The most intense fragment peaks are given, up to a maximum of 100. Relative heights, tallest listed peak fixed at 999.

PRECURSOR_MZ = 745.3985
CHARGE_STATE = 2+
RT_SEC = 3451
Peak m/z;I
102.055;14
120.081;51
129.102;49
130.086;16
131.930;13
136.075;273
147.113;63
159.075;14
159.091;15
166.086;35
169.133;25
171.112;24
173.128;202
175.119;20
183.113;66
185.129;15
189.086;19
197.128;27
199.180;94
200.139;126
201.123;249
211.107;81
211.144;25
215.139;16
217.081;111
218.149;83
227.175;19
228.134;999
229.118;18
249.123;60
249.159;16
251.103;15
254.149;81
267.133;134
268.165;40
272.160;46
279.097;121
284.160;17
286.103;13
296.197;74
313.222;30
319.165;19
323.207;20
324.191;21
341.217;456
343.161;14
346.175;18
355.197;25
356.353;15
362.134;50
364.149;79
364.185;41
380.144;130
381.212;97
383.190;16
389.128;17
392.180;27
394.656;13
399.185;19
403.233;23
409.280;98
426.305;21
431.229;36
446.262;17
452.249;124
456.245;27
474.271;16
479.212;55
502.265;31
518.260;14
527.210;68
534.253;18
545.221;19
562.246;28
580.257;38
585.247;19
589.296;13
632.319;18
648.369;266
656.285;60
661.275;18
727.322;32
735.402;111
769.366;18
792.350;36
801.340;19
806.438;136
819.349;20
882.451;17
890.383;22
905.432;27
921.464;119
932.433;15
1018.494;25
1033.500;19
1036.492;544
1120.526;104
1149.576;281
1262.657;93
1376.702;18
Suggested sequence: LNLIDDASPVAYAK - 99%
Modified residues: none
Molecular formula: C67H108N16O22
Calculated mass: 1488.7824 Da
Precursor mass error: +0.0 ppm
Share of listed intensity explained: 66%
Bonds covered: 12 of 13
Protein: Xaa-Pro aminopeptidase 1-like (LOC116292260, A0A6P8HRT1)
Position in protein: 305-318
Measured neutral mass: 1488.782 Da
Order not fixed by the main ion series: P9-V10
Peak labels: 129.102 is y1-H2O | 130.086 is y1-NH3 | 136.075 is Imm-Y | 147.113 is y1 | 159.075 is AS internal | 169.133 is PV-CO internal | 171.112 is VA internal | 197.128 is PV internal | 199.180 is LI-CO internal | 200.139 is a2 | 201.123 is y2-NH3 | 211.107 is b2-NH3 | 218.149 is y2 | 227.175 is LI internal | 228.134 is b2 | 229.118 is ID internal | 268.165 is PVA internal | 284.160 is SPV internal | 313.222 is a3 | 323.207 is b3-H2O | 324.191 is b3-NH3 | 341.217 is b3 | 355.197 is ASPV internal | 364.185 is y3-NH3 | 381.212 is y3 | 389.128 is DDAS internal | 431.229 is PVAY internal | 452.249 is y4 | 456.245 is NLID internal | 502.265 is PVAYA internal | 648.369 is y6 | 735.402 is y7 | 806.438 is y8 | 921.464 is y9 | 1036.492 is y10 | 1149.576 is y11 | 1262.657 is y12 | 1376.702 is y13

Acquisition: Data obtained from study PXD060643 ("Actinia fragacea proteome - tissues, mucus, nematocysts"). Material from Actinia fragacea was analysed. Recorded for this sample: material: nematocysts; extract: SDT buffer protein extract, trypsin digest. The proteins had been digested by trypsin. The mass spectrometer used for acquisition was Q Exactive HF.